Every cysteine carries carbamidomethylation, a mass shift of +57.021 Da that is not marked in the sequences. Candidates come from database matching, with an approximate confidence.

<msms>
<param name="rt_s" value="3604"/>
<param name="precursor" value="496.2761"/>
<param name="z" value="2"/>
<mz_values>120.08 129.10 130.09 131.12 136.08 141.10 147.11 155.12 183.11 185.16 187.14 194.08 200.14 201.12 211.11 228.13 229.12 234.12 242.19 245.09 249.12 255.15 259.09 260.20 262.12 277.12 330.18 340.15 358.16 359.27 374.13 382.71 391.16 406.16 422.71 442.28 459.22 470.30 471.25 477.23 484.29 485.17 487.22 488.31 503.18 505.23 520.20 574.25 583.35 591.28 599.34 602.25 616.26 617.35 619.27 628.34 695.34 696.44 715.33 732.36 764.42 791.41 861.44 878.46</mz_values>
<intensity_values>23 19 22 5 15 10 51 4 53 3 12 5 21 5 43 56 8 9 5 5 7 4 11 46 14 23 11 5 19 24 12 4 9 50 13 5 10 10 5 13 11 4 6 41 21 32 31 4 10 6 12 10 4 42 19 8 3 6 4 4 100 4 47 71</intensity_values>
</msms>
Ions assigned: 147.11 = y(1) +K, 260.20 = y(2) +I, 359.27 = y(3) +V, 488.31 = y(4) +E, 617.35 = y(5) +E, 764.42 = y(6) +F, 382.71 = y(6)^2, 878.46 = y(7) +N, 228.13 = b(2) +LN, 732.36 = b(6), 129.10 = y(1)-H2O, 130.09 = y(1)-NH3, 242.19 = y(2)-H2O, 470.30 = y(4)-H2O, 599.34 = y(5)-H2O, 861.44 = y(7)-NH3, 211.11 = b(2)-NH3, 487.22 = b(4)-NH3, 616.26 = b(5)-NH3, 715.33 = b(6)-NH3, 200.14 = a(2), 201.12 = int(EV-CO), 229.12 = int(EV), 234.12 = int(NF-CO), 249.12 = int(FE-CO), 259.09 = int(EE), 262.12 = int(NF), 277.12 = int(FE), 340.15 = int(EEV-H2O), 358.16 = int(EEV), 391.16 = int(NFE), 406.16 = int(FEE), 471.25 = int(EEVI), 505.23 = int(FEEV), 520.20 = int(NFEE), 120.08 = imm(F)
Rank 1: LNFEEVIK, 99%
Modifications: none
Calculated mass: 990.5386 Da
Precursor mass error: -1.0 ppm
Matched intensity: 75%
Backbone bonds with an ion: 7 of 7
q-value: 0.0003
Protein match: Tyrosine--tRNA ligase (tyrS, A0A857DPG7)
Position in protein: 146-153
Order not fixed by the main ion series: none
Further peaks fit a co-eluting peptide: RVIDVLYGEGLPR/3 at m/z 496.28, with 442.28 = y(4), 484.29 = b(4), 583.35 = b(5), 628.34 = y(6), 696.44 = b(6), 791.41 = y(7)

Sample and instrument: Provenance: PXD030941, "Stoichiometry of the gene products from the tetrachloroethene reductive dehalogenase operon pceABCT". Organism(s): Dehalobacter restrictus. The proteins were cleaved with trypsin. For these measurements the instrument was Orbitrap Exploris 480 and fragmentation was done by HCD.